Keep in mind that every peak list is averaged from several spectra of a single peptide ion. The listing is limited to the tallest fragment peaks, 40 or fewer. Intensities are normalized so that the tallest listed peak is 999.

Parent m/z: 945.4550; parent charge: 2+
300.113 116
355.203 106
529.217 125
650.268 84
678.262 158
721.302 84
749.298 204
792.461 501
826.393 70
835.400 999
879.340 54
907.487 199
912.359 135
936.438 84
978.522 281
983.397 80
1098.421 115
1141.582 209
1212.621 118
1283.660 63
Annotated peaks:
355.203  y3
792.461  y7
907.487  y8
978.522  y9
1141.582  y10
1212.621  y11
1283.660  y12
835.400  y16^2
678.262  b7
749.298  b8
912.359  b9
983.397  b10
1098.421  b11
826.393  y16-H2O^2
650.268  a7
721.302  a8
936.438  prec-H2O^2
300.113  PSD internal
529.217  PSDSAA internal
Plausible peptides:
- GYPSDSAAYADPNLIAHK [fairly confident]
Mods: none; Formula: C84H124N22O28; Intensity explained: 99%; Backbone bonds with an ion: 8 of 17; Residues the ladder does not order: G1-Y2, P3-S6, P12-I15, A16-K18

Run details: The sample was prepared from Zea mays. Spectra were acquired by CID fragmentation.